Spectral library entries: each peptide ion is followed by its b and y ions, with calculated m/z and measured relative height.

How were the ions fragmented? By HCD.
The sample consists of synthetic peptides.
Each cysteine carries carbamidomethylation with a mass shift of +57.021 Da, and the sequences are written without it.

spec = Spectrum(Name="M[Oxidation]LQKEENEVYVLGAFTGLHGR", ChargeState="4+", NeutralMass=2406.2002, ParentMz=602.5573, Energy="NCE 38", ions=[(915.480, 100, "y9"), (640.353, 92, "y6"), (539.305, 91, "y5"), (787.421, 62, "y7"), (1028.564, 55, "y10"), (509.729, 47, "b8 2+"), (514.785, 46, "y10 2+"), (458.243, 45, "y9 2+"), (369.199, 45, "y3"), (232.140, 32, "y2"), (394.214, 30, "y7 2+"), (1018.451, 29, "b8"), (389.185, 24, "b3"), (320.680, 24, "y6 2+"), (858.458, 20, "y8"), (261.127, 20, "b2"), (445.208, 18, "b7 2+"), (175.119, 17, "y1"), (775.365, 16, "b6"), (889.408, 16, "b7"), (429.733, 15, "y8 2+"), (482.283, 15, "y4"), (1117.519, 12, "b9"), (646.323, 11, "b5"), (564.320, 9, "y11 2+"), (559.263, 7, "b9 2+"), (185.103, 6, "y3 2+"), (1127.632, 5, "y11"), (270.156, 5, "y5 2+"), (645.851, 5, "y12 2+"), (640.795, 5, "b10 2+"), (517.280, 5, "b4"), (388.186, 3, "b6 2+"), (241.645, 3, "y4 2+"), (1280.583, 3, "b10")])

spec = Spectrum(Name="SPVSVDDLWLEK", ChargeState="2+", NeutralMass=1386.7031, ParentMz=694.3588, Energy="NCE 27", ions=[(1104.557, 100, "y9"), (918.457, 39, "y7"), (185.092, 36, "b2"), (284.160, 36, "b3"), (1203.626, 32, "y10"), (650.843, 32, "y11 2+"), (999.478, 30, "b9"), (1017.525, 30, "y8"), (147.113, 24, "y1"), (371.193, 14, "b4"), (803.430, 13, "y6"), (389.239, 12, "y3"), (276.155, 12, "y2"), (575.319, 9, "y4"), (1112.562, 9, "b10"), (688.403, 8, "y5")])

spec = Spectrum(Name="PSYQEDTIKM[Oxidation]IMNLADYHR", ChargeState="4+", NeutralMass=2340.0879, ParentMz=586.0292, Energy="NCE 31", ions=[(590.268, 100, "y4"), (661.305, 84, "y5"), (784.360, 36, "b13 2+"), (475.241, 33, "y3"), (175.119, 28, "y1"), (661.818, 26, "b11 2+"), (888.432, 23, "y7"), (605.257, 23, "b5"), (605.276, 23, "b10 2+"), (185.092, 16, "b2"), (774.389, 15, "y6"), (238.124, 14, "y3 2+"), (934.415, 14, "b8"), (331.156, 13, "y5 2+"), (1062.510, 13, "b9"), (933.934, 11, "b16 2+"), (720.284, 11, "b6"), (704.347, 11, "y11 2+"), (312.178, 10, "y2"), (295.638, 10, "y4 2+"), (727.339, 8, "b12 2+"), (348.155, 7, "b3"), (933.448, 6, "y15 2+"), (821.331, 6, "b7"), (868.927, 6, "y14 2+")])

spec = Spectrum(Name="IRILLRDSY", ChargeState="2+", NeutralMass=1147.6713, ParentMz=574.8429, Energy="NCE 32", ions=[(440.790, 100, "b7 2+"), (879.493, 68, "y7"), (766.409, 30, "y6"), (182.081, 30, "y1"), (609.445, 20, "b5"), (383.277, 18, "b3"), (653.325, 14, "y5"), (269.113, 14, "y2"), (484.306, 13, "b8 2+"), (270.192, 12, "b2"), (496.361, 11, "b4"), (518.301, 8, "y8 2+"), (540.241, 8, "y4")])

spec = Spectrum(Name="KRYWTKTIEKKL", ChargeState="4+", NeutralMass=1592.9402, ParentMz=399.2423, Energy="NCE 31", ions=[(260.197, 100, "y2"), (517.334, 68, "y4"), (735.394, 55, "b5"), (388.292, 36, "y3"), (132.102, 32, "y1"), (482.772, 27, "b7 2+"), (731.466, 24, "y6"), (489.289, 23, "y11 3+"), (603.835, 19, "b9 2+"), (432.248, 19, "b6 2+")])

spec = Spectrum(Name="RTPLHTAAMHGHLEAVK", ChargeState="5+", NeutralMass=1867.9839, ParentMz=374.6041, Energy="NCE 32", ions=[(468.293, 100, "b4"), (258.156, 80, "b2"), (147.113, 76, "y1"), (424.741, 52, "b8 2+"), (353.703, 49, "b6 2+"), (303.180, 46, "b5 2+"), (422.220, 45, "y12 3+"), (389.222, 34, "b7 2+"), (446.261, 26, "y4"), (246.181, 26, "y2"), (317.218, 23, "y3"), (587.301, 19, "b11 2+"), (445.746, 18, "y8 2+"), (437.556, 14, "b12 3+"), (979.514, 12, "b9"), (753.425, 10, "y7"), (605.352, 9, "b5"), (559.345, 9, "y5"), (377.216, 9, "y7 2+"), (558.790, 6, "b10 2+"), (355.209, 5, "b3"), (490.261, 5, "b9 2+"), (696.404, 5, "y6"), (546.785, 4, "y10 2+"), (848.474, 4, "b8"), (655.830, 4, "b12 2+"), (511.266, 4, "y9 2+"), (297.500, 4, "y8 3+"), (348.706, 4, "y6 2+"), (280.176, 3, "y5 2+"), (632.827, 3, "y12 2+"), (890.484, 3, "y8"), (518.265, 3, "b14 3+"), (582.303, 2, "y11 2+"), (391.870, 2, "b11 3+"), (372.863, 2, "b10 3+"), (341.180, 1, "y9 3+"), (178.108, 1, "b3 2+")])

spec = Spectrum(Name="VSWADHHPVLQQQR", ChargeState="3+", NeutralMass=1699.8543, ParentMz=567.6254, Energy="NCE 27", ions=[(757.884, 100, "y12 2+"), (801.400, 94, "y13 2+"), (664.845, 71, "y11 2+"), (434.754, 44, "y7 2+"), (571.812, 42, "y9 2+"), (868.500, 38, "y7"), (187.108, 30, "b2"), (672.379, 28, "y5"), (629.326, 23, "y10 2+"), (559.295, 16, "y4"), (503.283, 14, "y8 2+"), (515.249, 12, "b9 2+"), (833.369, 11, "b7"), (431.236, 6, "y3"), (1005.559, 6, "y8"), (465.714, 4, "b8 2+"), (417.188, 4, "b7 2+"), (771.447, 4, "y6"), (175.119, 3, "y1"), (696.310, 3, "b6"), (635.820, 2, "b11 2+"), (336.693, 2, "y5 2+"), (303.178, 2, "y2"), (444.224, 2, "b4"), (763.879, 1, "b13 2+"), (699.849, 1, "b12 2+"), (280.151, 1, "y4 2+"), (1142.574, 1, "b10"), (930.422, 1, "b8"), (1257.645, 1, "y10"), (386.227, 1, "y6 2+"), (1328.682, 1, "y11")])

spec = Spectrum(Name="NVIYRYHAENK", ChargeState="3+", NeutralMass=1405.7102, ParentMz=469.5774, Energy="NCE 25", ions=[(597.307, 100, "y9 2+"), (540.765, 22, "y8 2+"), (214.119, 13, "b2"), (646.841, 7, "y10 2+"), (261.156, 5, "y2"), (461.235, 3, "y4"), (573.788, 2, "b9 2+"), (459.233, 2, "y7 2+"), (327.203, 2, "b3"), (630.810, 1, "b10 2+"), (147.113, 1, "y1"), (473.748, 1, "b7 2+"), (390.198, 1, "y3"), (509.267, 1, "b8 2+"), (761.358, 1, "y6"), (299.651, 1, "y5 2+"), (809.430, 1, "b6"), (646.367, 1, "b5"), (1080.522, 1, "y8"), (917.459, 1, "y7"), (323.687, 1, "b5 2+")])

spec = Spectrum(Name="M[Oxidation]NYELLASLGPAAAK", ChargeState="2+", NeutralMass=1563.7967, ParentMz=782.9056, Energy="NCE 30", ions=[(785.452, 100, "y9"), (898.536, 78, "y10"), (262.086, 78, "b2"), (714.414, 61, "y8"), (425.149, 60, "b3"), (514.298, 60, "y6"), (1011.620, 56, "y11"), (1140.662, 46, "y12"), (554.192, 39, "b4"), (457.277, 28, "y5"), (627.382, 25, "y7"), (147.113, 21, "y1"), (1303.726, 21, "y13"), (667.276, 20, "b5"), (218.150, 15, "y2"), (289.187, 11, "y3")])

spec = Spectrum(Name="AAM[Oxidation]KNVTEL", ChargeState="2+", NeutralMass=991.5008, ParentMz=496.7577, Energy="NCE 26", ions=[(861.413, 100, "b8"), (132.102, 94, "y1"), (732.371, 89, "b7"), (631.323, 76, "b6"), (850.434, 58, "y7"), (431.210, 55, "b8 2+"), (143.081, 41, "b2"), (261.145, 36, "y2"), (703.398, 35, "y6"), (366.689, 35, "b7 2+"), (362.192, 27, "y3"), (461.239, 22, "y8 2+"), (532.255, 17, "b5"), (290.117, 15, "b3"), (425.721, 13, "y7 2+"), (418.212, 10, "b4"), (316.165, 6, "b6 2+"), (921.471, 5, "y8")])

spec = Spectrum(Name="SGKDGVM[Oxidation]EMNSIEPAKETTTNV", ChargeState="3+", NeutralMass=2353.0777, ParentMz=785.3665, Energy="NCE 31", ions=[(960.500, 100, "y9"), (820.351, 43, "b8"), (576.737, 42, "b11 2+"), (232.129, 34, "y2"), (544.273, 34, "b6"), (691.308, 29, "b7"), (1089.542, 28, "y10"), (480.753, 26, "y9 2+"), (951.391, 21, "b9"), (388.183, 20, "b4"), (955.448, 19, "y17 2+"), (1152.466, 19, "b11"), (1394.593, 17, "b13"), (1065.434, 16, "b10"), (1265.550, 14, "b12"), (118.086, 13, "y1"), (910.414, 11, "b17 2+"), (410.679, 10, "b8 2+"), (445.204, 10, "b5")])